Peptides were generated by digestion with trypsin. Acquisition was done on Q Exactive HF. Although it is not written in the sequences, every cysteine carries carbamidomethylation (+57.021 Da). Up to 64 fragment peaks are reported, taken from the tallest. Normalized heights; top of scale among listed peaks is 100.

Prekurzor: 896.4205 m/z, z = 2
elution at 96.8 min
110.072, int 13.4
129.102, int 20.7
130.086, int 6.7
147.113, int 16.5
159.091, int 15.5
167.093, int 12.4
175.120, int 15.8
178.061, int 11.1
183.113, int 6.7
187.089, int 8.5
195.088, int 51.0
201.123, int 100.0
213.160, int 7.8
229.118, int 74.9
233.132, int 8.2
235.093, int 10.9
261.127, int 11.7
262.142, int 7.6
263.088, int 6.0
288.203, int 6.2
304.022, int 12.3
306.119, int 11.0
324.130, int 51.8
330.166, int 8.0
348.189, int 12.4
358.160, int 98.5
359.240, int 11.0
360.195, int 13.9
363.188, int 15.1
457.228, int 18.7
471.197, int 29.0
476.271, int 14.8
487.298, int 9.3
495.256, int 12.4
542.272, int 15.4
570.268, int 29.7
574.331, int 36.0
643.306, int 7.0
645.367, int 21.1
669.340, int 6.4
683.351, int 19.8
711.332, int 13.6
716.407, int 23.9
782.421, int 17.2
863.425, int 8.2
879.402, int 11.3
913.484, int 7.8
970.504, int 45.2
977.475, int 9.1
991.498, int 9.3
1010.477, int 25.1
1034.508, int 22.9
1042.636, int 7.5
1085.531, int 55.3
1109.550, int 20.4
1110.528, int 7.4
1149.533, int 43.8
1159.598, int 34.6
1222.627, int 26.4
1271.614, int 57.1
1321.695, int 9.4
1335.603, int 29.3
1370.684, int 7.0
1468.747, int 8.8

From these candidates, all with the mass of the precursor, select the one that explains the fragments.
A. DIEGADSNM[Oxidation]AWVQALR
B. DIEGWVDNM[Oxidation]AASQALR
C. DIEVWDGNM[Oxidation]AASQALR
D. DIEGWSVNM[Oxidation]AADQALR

DIEVWDGNM[Oxidation]AASQALR, candidate C.

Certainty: very strong
What each peak is: 175.120 y1 | 288.203 y2 | 359.240 y3 | 487.298 y4 | 574.331 y5 | 645.367 y6 | 716.407 y7 | 977.475 y9 | 1034.508 y10 | 1149.533 y11 | 1335.603 y12 | 229.118 b2 | 358.160 b3 | 457.228 b4 | 643.306 b5 | 913.484 y9-CH4SO | 970.504 y10-CH4SO | 1085.531 y11-CH4SO | 1271.614 y12-CH4SO | 1370.684 y13-CH4SO | 201.123 a2 | 330.166 a3 | 159.091 imm(W)
Likely co-fragmented peptide: GHEFVIVIGESEFNSK (2+), giving 147.113 y1 | 195.088 b2 | 324.130 b3 | 348.189 y3 | 471.197 b4 | 495.256 y4 | 570.268 b5 | 683.351 b6 | 711.332 y6 | 782.421 b7 | 1010.477 y9 | 1109.550 y10 | 1222.627 y11 | 1321.695 y12